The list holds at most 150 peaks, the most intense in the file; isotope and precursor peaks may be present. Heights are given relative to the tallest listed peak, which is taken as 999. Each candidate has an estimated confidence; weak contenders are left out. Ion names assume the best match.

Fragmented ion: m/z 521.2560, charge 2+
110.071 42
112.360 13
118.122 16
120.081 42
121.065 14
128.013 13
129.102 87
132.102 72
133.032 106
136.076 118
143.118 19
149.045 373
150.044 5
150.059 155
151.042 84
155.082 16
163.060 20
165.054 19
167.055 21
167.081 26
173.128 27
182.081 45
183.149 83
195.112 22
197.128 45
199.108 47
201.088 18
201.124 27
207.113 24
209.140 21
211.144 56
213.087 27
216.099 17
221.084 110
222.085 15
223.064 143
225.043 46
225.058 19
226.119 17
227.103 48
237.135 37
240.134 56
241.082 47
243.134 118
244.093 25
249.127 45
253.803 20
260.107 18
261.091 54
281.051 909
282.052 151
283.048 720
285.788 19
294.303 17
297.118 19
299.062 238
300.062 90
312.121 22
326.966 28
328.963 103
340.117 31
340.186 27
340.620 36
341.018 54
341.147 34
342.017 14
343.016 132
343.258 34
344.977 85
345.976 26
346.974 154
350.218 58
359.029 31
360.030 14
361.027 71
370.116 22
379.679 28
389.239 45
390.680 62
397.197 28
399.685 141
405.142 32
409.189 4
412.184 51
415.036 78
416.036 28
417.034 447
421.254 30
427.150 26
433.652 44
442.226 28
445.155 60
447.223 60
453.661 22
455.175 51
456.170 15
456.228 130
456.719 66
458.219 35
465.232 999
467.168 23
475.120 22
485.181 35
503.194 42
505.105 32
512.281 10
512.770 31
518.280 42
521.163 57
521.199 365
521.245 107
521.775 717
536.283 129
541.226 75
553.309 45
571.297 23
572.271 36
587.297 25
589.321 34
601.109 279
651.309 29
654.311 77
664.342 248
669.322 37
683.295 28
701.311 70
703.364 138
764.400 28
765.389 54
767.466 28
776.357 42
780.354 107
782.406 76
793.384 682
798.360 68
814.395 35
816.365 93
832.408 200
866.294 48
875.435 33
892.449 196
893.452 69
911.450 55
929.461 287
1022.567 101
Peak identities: y1+ +M 150.059; y2+ +V 249.127; b2+ +HV 237.135; b3+ +I 350.218; b4+ +A 421.254; b5+ +D 536.283; b6+ +Q 664.342; b7+ +E 793.384; b7++ 397.197; b8+ +V 892.449; b7-NH3+ 776.357; a2+ 209.140; a7+ 765.389; imm H 110.071; b8+ M+1 893.452
Likeliest peptide: HVIADQEVM
Match probability: 0.99
Modifications: none
Elemental formula: C44H72N12O15S
Calculated monoisotopic mass: 1040.4961 Da
Matched intensity: 14%
Source protein: Pinin (PNN, Q9H307)
Organism: Homo sapiens
Precursor neutral mass: 1040.497 Da
Order taken from the database: H1-V2
Probable second peptide in the scan: LPENAEKEL/2 at m/z 521.78, with y1+ 132.102; b2+ 211.144; b3+ 340.186; y3+ 389.239; y4+ 518.280; y5+ 589.321; b6+ 654.311; y6+ 703.364; b7+ 782.406; y7+ 832.408; b8+ 911.450; y8+ 929.461

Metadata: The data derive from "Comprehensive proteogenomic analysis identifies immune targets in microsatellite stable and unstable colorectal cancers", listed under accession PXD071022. The sample was obtained from Homo sapiens. The sample: material: primary tumor tissue (rectum); clinical group: rectum adenocarcinoma; extract: HLA class I peptides (W6/32 immunoprecipitation). There was no protease digestion in this experiment. Source instrument: Orbitrap Ascend.